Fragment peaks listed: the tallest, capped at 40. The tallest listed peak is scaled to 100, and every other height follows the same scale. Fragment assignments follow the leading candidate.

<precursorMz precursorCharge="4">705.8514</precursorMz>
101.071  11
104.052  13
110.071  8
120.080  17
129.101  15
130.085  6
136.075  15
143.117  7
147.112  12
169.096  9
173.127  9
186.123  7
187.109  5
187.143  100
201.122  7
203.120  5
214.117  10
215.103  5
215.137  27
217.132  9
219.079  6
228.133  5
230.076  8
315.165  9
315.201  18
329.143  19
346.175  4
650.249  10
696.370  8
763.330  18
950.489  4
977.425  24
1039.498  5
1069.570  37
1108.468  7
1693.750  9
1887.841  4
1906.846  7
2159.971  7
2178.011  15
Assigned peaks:
immonium Q: 101.071
immonium M: 104.052
immonium H: 110.071
y1-H2O+: 129.101
y1-NH3+: 130.085
immonium Y: 136.075
y1+: 147.112
int(SIN): 315.165
b7+: 650.249
y6+: 696.370
b8+: 763.330
b10+: 977.425
y9+: 1069.570
b11+: 1108.468
Ranking: {"DGHPDGALVDMVMSINVPYLHNAVQK": 0.90}
Modified residues: none | Chemical formula: C123H194N34O38S2 | Precursor error: +1.1 ppm | Intensity explained: 37% | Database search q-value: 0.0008 | Order taken from the database: D1-A7, V9-D10, V12-V17, P18-L20, H21-Q25

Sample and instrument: enzyme=trypsin. Recorded on Q Exactive. Charge deconvolution was applied to those fragments whose charge was readable.